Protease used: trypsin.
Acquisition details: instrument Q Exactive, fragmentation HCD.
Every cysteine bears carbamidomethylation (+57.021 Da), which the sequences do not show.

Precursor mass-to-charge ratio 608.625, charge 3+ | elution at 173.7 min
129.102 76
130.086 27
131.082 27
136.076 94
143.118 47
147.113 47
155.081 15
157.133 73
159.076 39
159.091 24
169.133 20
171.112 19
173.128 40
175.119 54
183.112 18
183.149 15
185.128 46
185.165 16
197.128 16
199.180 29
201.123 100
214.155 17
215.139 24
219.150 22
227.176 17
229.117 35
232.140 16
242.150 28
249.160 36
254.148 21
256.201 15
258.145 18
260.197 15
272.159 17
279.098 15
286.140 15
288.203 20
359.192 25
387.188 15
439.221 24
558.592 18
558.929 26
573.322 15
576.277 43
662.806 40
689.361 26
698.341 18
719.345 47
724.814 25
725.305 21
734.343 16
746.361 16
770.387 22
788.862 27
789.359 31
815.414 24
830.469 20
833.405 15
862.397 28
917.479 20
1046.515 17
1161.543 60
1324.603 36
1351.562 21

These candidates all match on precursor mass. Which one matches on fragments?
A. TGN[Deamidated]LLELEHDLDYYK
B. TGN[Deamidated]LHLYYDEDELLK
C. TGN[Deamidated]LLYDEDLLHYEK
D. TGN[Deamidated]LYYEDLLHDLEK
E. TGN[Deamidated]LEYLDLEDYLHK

Option C.

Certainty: highly likely, 90%
Peak labels:
129.102  y1-H2O
130.086  y1-NH3
131.082  a2
136.076  imm(Y)
147.113  y1
159.076  b2
258.145  y2-H2O
286.140  GN[Deamidated]L internal
359.192  a4
387.188  b4
439.221  y3
576.277  y4
662.806  y10++
689.361  y5
719.345  y11++
833.405  y13++
917.479  y7
1046.515  y8
1161.543  y9
1324.603  y10